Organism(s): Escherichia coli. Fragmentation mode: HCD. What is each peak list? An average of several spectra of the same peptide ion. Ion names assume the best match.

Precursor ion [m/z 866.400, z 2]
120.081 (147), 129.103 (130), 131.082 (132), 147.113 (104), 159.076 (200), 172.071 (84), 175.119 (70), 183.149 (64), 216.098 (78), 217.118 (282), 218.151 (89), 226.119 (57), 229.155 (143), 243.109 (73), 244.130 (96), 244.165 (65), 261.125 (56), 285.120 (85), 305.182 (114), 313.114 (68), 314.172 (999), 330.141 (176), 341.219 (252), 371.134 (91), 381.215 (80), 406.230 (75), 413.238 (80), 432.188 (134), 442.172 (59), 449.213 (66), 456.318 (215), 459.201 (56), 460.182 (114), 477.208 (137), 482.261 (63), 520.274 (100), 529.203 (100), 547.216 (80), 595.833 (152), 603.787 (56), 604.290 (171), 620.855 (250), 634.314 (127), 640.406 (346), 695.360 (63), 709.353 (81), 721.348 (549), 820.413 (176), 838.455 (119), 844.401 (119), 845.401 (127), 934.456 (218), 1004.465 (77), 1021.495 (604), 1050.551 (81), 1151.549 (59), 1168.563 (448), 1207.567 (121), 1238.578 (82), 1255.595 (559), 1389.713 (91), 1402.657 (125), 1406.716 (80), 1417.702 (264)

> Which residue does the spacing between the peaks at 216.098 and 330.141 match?
The spacing comes out at 114.043. That corresponds to asparagine (N), residue mass 114.043.

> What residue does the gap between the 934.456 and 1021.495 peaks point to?
Observed 87.039, residue mass 87.032, matched to serine (S).

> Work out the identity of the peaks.
147.113 = y1 +K; 218.151 = y2 +A; 305.182 = y3 +S; 406.230 = y4 +T; 520.274 = y5 +N; 634.314 = y6 +N; 721.348 = y7 +S; 820.413 = y8 +V; 934.456 = y9 +N; 1021.495 = y10 +S; 1168.563 = y11 +F; 1255.595 = y12 +S; 1402.657 = y13 +F; 159.076 = b2 +SA; 216.098 = b3 +G; 330.141 = b4 +N; 477.208 = b5 +F; 129.103 = y1-18; 1004.465 = y10-17; 1238.578 = y12-17; 313.114 = b4-17; 459.201 = b5-18; 460.182 = b5-17; 547.216 = b6-17; 131.082 = a2; 449.213 = a5; 172.071 = int. GN; 243.109 = int. AGN; 120.081 = F immonium

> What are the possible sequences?
#1 SAGNFSFSNVSNNTSAK: 0.99

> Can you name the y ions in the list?
y1, y2, y3, y4, y5, y6, y7, y8, y9, y10, y11, y12 and y13.